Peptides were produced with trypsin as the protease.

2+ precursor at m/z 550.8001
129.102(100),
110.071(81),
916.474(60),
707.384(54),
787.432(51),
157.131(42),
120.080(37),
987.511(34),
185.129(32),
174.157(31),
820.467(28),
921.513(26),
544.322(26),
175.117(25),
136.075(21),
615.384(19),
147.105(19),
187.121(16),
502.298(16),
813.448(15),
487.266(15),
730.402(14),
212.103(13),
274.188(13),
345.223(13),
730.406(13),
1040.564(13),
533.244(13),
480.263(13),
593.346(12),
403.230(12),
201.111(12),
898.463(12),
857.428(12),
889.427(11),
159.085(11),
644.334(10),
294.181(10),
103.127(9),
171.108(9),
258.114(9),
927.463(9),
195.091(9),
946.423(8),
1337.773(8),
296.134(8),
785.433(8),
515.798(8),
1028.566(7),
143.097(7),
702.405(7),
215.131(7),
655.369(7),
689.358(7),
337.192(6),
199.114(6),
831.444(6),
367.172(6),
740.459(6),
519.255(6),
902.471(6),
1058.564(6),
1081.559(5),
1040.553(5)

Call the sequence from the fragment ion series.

Precursor record: m/z 550.8001 | charge 2+ | neutral mass 1099.586 Da.

Here is the y series, read from the C-terminus and starting from water plus a proton (19.018):
y1 175.117: +156.099 = R
y2 274.188: +99.071 = V
y3 403.230: +129.042 = E
y4 502.298: +99.068 = V
y5 615.384: +113.086 = L/I
y6 730.406: +115.022 = D
y7 787.432: +57.026 = G
y8 916.474: +129.042 = E
y9 987.511: +71.037 = A
Difference between MH+ and the last y ion: 113.08 = L/I

The matched peptide is LAEGDLVEVR, calculated mass 1099.587 Da. The mass differences alone cannot distinguish L from I.

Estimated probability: 0.99
What each peak is: 157.13 is a2, 175.12 is y1, 185.13 is b2, 274.19 is y2, 403.23 is y3, 502.30 is y4, 615.38 is y5, 730.41 is y6, 787.43 is y7, 898.46 is y8-H2O, 916.47 is y8, 987.51 is y9
Probable second peptide in the scan: TGHALLHTLYGQALR [z=3] - 296.13 is b3, 367.17 is b4, 544.32 is y5, 707.38 is y6, 730.40 is b7, 820.47 is y7, 831.44 is b8, 921.51 is y8